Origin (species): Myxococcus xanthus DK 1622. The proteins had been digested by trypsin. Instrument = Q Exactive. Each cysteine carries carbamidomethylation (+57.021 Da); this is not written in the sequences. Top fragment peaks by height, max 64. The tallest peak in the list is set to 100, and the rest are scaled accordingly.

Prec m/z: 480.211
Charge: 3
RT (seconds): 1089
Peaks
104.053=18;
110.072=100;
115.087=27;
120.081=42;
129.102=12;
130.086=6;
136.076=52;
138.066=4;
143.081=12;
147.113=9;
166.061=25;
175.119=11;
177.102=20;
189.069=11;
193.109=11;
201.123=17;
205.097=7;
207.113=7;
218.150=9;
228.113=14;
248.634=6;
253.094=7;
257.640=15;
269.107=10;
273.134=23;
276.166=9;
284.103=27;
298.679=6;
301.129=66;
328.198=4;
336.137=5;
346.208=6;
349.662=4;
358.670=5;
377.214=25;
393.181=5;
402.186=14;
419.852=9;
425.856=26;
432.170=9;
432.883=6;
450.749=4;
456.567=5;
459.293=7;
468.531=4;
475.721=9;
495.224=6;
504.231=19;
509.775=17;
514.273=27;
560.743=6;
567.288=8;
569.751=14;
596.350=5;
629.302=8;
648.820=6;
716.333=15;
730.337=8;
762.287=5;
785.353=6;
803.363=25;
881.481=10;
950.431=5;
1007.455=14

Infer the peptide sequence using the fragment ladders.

With a charge of 3+, the precursor at m/z 480.211 amounts to 1437.611 Da as a neutral molecule.

y-ion ladder, read starting at the C-terminus, from H2O plus a proton (19.018):
y1 175.119: +156.101 = R
y2 276.166: +101.047 = T
y3 377.214: +101.048 = T
y4 514.273: +137.059 = H
y5 629.302: +115.029 = D
y6 716.333: +87.031 = S
y7 803.363: +87.030 = S
y8 950.431: +147.068 = F
y9 1007.455: +57.024 = G
Last y -> MH+ (whole peptide): 431.16 = a gap of unknown composition

b series, read from the N-terminus, beginning at a proton (1.007):
b2 301.129: +300.122 = perhaps H + Y, or N + W (order unknown)
b3 432.170: +131.041 = M

From these steps alone: <gap 300.122>MGFSSDHTTR.

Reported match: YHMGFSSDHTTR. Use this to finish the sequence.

300.122 Da is YH, whose residues add up to 300.122.
Whole peptide: calculated 1437.610 Da, measured 1437.611.

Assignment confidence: 0.99
Annotated peaks:
m/z 104.053: imm. M
m/z 110.072: imm. H
m/z 120.081: imm. F
m/z 136.076: imm. Y
m/z 175.119: y(1)
m/z 177.102: internal GF-CO
m/z 189.069: internal MG
m/z 205.097: internal GF
m/z 248.634: y(4)-H2O++
m/z 253.094: internal DH
m/z 257.640: y(4)++
m/z 269.107: internal HM
m/z 273.134: a(2)
m/z 276.166: y(2)
m/z 301.129: b(2)
m/z 336.137: internal MGF
m/z 349.662: y(6)-H2O++
m/z 358.670: y(6)++
m/z 377.214: y(3)
m/z 393.181: y(7)-H2O++
m/z 402.186: y(7)++
m/z 425.856: y(11)+++
m/z 432.170: b(3)
m/z 475.721: y(8)++
m/z 495.224: y(9)-H2O++
m/z 504.231: y(9)++
m/z 514.273: y(4)
m/z 560.743: y(10)-H2O++
m/z 569.751: y(10)++
m/z 629.302: y(5)
m/z 716.333: y(6)
m/z 785.353: y(7)-H2O
m/z 803.363: y(7)
m/z 950.431: y(8)
m/z 1007.455: y(9)
Probable second peptide in the scan: AAYDHGEVHLQAK/3 at m/z 480.24, with b(2) 143.081, y(1) 147.113, y(2) 218.150, y(3) 346.208, y(4) 459.293, y(5) 596.350, y(8) 881.481